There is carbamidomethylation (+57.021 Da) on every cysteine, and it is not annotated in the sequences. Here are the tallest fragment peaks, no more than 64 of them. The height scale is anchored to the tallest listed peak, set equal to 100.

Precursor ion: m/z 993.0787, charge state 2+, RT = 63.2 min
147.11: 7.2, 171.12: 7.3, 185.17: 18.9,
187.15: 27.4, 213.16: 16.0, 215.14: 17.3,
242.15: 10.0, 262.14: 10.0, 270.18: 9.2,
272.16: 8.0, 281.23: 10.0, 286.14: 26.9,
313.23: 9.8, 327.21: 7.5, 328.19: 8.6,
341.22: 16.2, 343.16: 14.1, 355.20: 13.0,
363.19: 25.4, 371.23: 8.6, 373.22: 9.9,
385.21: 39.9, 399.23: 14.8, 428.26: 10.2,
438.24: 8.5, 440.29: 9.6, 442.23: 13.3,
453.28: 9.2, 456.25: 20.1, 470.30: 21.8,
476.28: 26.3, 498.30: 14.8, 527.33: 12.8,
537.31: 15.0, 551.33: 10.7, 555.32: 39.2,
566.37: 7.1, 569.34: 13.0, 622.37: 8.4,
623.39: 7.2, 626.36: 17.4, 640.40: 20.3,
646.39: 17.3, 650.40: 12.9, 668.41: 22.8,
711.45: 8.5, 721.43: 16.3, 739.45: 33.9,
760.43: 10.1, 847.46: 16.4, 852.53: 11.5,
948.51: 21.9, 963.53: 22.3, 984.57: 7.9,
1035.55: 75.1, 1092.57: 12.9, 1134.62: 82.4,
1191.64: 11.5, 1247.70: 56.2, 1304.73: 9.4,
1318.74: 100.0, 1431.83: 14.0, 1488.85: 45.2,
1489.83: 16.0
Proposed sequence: VLNGLGIAIVSTSNGLLTDK
Estimated probability: 99%
Formula: C87H153N23O29 | Bond coverage: 16 of 19 | Taxon: Brochothrix thermosphacta | Residues the ladder does not order: V1-L2, G4-L5, G15-L16
Peak labels:
147.11: 7.2 "y1", 171.12: 7.3 "int GL", 185.17: 18.9 "a2",
187.15: 27.4 "int LT-28", 213.16: 16.0 "b2", 215.14: 17.3 "int LT",
242.15: 10.0 "int GIA", 262.14: 10.0 "y2", 270.18: 9.2 "n/a",
272.16: 8.0 "n/a", 281.23: 10.0 "n/a", 286.14: 26.9 "n/a",
313.23: 9.8 "n/a", 327.21: 7.5 "b3", 328.19: 8.6 "n/a",
341.22: 16.2 "int GLGI", 343.16: 14.1 "n/a", 355.20: 13.0 "n/a",
363.19: 25.4 "y3", 371.23: 8.6 "int AIVS", 373.22: 9.9 "n/a",
385.21: 39.9 "n/a", 399.23: 14.8 "n/a", 428.26: 10.2 "n/a",
438.24: 8.5 "n/a", 440.29: 9.6 "n/a", 442.23: 13.3 "n/a",
453.28: 9.2 "n/a", 456.25: 20.1 "n/a", 470.30: 21.8 "n/a",
476.28: 26.3 "y4", 498.30: 14.8 "n/a", 527.33: 12.8 "n/a",
537.31: 15.0 "b6-17", 551.33: 10.7 "n/a", 555.32: 39.2 "n/a",
566.37: 7.1 "n/a", 569.34: 13.0 "n/a", 622.37: 8.4 "n/a",
623.39: 7.2 "n/a", 626.36: 17.4 "n/a", 640.40: 20.3 "n/a",
646.39: 17.3 "y6", 650.40: 12.9 "b7-17", 668.41: 22.8 "n/a",
711.45: 8.5 "n/a", 721.43: 16.3 "b8-17", 739.45: 33.9 "n/a",
760.43: 10.1 "y7", 847.46: 16.4 "y8", 852.53: 11.5 "n/a",
948.51: 21.9 "y9", 963.53: 22.3 "n/a", 984.57: 7.9 "precursor-17^2",
1035.55: 75.1 "y10", 1092.57: 12.9 "n/a", 1134.62: 82.4 "y11",
1191.64: 11.5 "n/a", 1247.70: 56.2 "y12", 1304.73: 9.4 "n/a",
1318.74: 100.0 "y13", 1431.83: 14.0 "y14", 1488.85: 45.2 "y15",
1489.83: 16.0 "n/a"

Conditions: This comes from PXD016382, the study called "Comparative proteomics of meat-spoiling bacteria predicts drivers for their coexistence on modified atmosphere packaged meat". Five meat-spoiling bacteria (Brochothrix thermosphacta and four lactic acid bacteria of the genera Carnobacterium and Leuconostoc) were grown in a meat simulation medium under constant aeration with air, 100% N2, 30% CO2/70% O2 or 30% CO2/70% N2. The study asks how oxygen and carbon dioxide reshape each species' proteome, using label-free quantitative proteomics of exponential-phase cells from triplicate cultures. Sample details: material: bacterial cells; medium: meat simulation medium; time: exponential growth phase. Proteins were cut into peptides with trypsin. Acquisition details: instrument Q Exactive HF-X, fragmentation HCD.